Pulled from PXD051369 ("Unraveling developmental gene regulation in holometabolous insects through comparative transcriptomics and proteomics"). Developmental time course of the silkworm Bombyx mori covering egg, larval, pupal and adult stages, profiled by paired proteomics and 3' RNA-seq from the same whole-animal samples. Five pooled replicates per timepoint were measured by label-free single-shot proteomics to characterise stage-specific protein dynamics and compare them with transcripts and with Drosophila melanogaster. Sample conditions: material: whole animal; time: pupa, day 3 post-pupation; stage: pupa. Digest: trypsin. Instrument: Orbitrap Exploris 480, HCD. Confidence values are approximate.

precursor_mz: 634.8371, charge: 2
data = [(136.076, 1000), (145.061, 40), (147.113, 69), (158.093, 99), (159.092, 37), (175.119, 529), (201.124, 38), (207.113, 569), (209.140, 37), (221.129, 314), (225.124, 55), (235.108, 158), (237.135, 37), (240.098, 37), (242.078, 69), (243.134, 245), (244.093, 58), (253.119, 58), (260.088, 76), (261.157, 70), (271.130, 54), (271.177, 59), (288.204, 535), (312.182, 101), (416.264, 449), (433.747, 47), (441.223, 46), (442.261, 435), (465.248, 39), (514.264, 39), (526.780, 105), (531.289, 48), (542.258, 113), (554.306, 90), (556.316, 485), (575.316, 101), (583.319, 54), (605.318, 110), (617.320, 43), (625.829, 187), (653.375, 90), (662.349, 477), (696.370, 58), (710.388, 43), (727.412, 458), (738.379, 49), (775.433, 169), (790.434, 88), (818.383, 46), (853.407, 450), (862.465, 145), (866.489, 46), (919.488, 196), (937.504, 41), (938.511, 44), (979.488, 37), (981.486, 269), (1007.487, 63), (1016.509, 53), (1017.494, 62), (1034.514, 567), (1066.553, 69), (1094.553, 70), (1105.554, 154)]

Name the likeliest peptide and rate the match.
(+42.01)-DLDRPVDQIR
Confidence: 85%

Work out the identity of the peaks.
175.119 y1 +R | 288.204 y2 +I | 416.264 y3 +Q | 531.289 y4 +D | 727.412 y6 +PV | 442.261 y7^2 +R | 556.316 y9^2 +LD | 271.130 b2 +(+42.01)-DL | 542.258 b4 +DR | 738.379 b6 +PV | 853.407 b7 +D | 1094.553 b9 +QI | 158.093 y1-NH3 | 271.177 y2-NH3 | 514.264 y4-NH3 | 710.388 y6-NH3 | 866.489 y7-NH3 | 433.747 y7-NH3^2 | 253.119 b2-H2O | 243.134 a2 | 1066.553 a9 | 625.829 precursor-H2O^2 | 244.093 int DQ

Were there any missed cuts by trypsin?
Zero missed sites.

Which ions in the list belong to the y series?
y1, y2, y3, y4, y6, y7 and y9.

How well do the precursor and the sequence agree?
m/z (calc) = 634.8333; error = +6.0 ppm.

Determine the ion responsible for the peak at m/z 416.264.
That's y3 at m/z 416.264, in other words the last 3 residues (QIR), charge 1+.